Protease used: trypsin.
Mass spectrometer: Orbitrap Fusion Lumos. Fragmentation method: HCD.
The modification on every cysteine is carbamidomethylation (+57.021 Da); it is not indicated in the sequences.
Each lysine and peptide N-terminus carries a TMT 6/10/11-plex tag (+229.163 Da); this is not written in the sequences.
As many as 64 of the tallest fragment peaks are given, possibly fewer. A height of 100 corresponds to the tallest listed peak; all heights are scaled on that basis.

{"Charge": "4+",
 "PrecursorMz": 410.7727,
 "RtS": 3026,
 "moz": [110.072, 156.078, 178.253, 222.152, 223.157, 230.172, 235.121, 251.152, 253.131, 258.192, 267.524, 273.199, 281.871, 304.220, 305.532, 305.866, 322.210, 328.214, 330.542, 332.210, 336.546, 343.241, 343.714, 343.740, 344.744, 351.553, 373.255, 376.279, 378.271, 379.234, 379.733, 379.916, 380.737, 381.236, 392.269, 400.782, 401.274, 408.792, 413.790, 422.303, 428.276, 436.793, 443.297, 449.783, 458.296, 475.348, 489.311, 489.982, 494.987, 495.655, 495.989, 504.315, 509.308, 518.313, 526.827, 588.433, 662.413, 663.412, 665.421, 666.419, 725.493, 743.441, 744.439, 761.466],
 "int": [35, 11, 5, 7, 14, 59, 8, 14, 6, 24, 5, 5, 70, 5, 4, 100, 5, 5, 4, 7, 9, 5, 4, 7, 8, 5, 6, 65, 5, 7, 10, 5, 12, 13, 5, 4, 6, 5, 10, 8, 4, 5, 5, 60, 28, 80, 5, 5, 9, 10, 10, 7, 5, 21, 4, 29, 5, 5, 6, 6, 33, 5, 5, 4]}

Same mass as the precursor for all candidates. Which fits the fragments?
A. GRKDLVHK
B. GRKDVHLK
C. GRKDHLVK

C, which is GRKDHLVK.

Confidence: 99%
Fragment matches: 376.279: y1+; 475.348: y2+; 588.433: y3+; 725.493: y4+; 443.297: b2+; 222.152: b2++; 400.782: b3++; 267.524: b3+++; 458.296: b4++; 305.866: b4+++; 526.827: b5++; 351.553: b5+++; 392.269: b3-NH3++; 449.783: b4-NH3++; 518.313: b5-NH3++; 223.157: internal HL-CO; 251.152: internal HL; 110.072: imm H; 230.172: tag ion